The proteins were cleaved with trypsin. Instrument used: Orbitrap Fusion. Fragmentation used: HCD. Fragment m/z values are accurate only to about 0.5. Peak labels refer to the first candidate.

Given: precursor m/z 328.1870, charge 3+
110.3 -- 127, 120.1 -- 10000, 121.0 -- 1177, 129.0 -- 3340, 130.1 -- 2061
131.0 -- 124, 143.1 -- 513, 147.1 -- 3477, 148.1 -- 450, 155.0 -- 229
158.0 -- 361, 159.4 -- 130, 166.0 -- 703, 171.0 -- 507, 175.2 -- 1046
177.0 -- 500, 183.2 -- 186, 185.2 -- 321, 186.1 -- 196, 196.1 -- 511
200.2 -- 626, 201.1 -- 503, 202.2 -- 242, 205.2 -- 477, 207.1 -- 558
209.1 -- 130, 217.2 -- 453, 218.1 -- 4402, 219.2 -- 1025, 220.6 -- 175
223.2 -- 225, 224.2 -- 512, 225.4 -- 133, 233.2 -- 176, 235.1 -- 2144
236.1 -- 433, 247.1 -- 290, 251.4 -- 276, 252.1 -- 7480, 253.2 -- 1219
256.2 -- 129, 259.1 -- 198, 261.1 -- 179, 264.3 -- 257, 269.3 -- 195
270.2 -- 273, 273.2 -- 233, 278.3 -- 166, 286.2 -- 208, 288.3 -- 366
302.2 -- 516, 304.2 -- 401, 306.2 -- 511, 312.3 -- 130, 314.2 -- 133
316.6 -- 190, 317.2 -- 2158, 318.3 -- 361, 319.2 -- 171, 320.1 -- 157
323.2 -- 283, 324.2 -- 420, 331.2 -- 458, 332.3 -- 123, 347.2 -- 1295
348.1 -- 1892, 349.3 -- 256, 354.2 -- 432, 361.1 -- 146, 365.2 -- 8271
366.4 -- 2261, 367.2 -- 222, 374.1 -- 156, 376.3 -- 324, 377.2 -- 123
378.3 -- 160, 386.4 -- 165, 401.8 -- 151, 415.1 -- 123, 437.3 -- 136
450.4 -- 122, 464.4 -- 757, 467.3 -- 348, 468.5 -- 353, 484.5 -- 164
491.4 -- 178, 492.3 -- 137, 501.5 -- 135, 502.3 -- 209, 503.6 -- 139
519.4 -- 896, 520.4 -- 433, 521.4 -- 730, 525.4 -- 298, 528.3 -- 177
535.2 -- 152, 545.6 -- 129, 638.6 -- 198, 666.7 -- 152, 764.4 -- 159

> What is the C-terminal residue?
Lysine [K].

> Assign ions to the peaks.
y1+ +K 147.1
y2+ +A 218.1
y3+ +V 317.2
y4+ +F 464.4
y5+ +G 521.4
b2+ +NH 252.1
b3+ +L 365.2
b5+ +PG 519.4
y1-H2O+ 129.0
b2-NH3+ 235.1
b3-H2O+ 347.2
b3-NH3+ 348.1
immonium F 120.1

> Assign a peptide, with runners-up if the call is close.
- NHLPGFVAK - 99%

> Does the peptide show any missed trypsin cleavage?
None were missed.